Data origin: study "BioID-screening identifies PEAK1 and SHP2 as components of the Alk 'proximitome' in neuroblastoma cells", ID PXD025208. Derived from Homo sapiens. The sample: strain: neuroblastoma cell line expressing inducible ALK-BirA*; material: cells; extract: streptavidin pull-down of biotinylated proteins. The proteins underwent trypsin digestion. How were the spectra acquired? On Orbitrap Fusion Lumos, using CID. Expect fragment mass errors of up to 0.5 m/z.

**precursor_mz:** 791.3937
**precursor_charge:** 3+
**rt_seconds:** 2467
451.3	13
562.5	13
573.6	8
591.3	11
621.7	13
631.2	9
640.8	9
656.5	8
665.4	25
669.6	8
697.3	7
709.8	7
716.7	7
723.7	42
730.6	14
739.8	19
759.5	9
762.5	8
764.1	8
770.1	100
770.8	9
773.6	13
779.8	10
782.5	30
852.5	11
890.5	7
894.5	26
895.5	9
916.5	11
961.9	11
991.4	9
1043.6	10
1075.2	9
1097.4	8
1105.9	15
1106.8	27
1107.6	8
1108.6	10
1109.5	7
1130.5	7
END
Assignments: 451.3: y1, 669.6: y3, 894.5: y5, 1043.6: y6, 1130.5: y7, 762.5: b4, 890.5: b6, 621.7: b10 2+, 665.4: b11 2+, 739.8: b12 2+, 852.5: b14 2+, 961.9: b16 2+, 656.5: b11-H2O 2+, 991.4: b7 or y16 2+, 895.5: y5 13C
First choice: (+304.21)-SLQEGATGGHSC(+45.99)PQAM(+15.99)K(+304.21)
Assignment confidence: 99%
PTMs: a TMTpro tag on the N-terminus, methylthio (MMTS) blocking on C12, oxidation on M16 and a TMTpro tag on K17
Molecular formula: C85[13C]14H164N24[15N]4O32S3
Theoretical neutral mass: 2371.1580 Da
Cleavages seen: 7 of 16
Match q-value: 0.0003
Taxon: Homo sapiens
Precursor neutral mass: 2371.159 Da
Residues whose order the peaks leave open: S1-E4, G5-A6, T7-H10, P13-Q14, A15-M16